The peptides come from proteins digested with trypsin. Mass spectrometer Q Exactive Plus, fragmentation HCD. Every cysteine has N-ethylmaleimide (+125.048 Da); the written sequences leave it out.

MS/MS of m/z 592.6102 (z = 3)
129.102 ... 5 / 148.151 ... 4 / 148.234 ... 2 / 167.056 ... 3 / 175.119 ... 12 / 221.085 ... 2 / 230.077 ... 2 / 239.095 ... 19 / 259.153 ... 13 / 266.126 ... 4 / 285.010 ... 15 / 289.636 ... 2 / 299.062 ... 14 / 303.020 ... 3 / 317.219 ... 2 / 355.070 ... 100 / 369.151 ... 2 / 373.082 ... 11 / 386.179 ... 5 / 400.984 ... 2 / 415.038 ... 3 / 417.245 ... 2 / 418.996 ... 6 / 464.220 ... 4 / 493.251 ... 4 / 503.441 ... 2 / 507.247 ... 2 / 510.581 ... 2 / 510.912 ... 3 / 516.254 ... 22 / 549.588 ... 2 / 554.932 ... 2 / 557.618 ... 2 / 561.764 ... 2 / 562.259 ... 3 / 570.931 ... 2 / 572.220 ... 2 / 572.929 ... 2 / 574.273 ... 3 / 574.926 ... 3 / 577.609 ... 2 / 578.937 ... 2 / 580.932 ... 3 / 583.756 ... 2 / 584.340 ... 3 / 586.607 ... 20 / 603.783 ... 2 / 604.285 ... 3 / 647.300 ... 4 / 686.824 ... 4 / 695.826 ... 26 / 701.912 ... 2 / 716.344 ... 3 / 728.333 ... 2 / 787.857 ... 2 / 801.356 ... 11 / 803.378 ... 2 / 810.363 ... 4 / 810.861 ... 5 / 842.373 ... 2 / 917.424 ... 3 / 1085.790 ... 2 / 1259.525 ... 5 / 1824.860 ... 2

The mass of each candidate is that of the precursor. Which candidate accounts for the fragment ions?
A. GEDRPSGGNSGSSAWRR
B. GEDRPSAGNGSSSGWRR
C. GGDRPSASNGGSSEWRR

Candidate C, GGDRPSASNGGSSEWRR. Matched ions (b and y): 4 for A, 4 for B and 11 for C.

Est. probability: 0.99
Peak annotations:
175.12 → y1
230.08 → b3
259.15 → y3++
369.15 → b4-NH3
386.18 → b4
516.25 → y14+++
586.61 → precursor-H2O+++
603.78 → y11++
604.29 → y11++ 13C
647.30 → y12++
686.82 → y13-H2O++
695.83 → y13++
716.34 → y5-NH3
728.33 → b8
801.36 → b16++
803.38 → y6-NH3
842.37 → b9
917.42 → y8-NH3
1259.53 → b14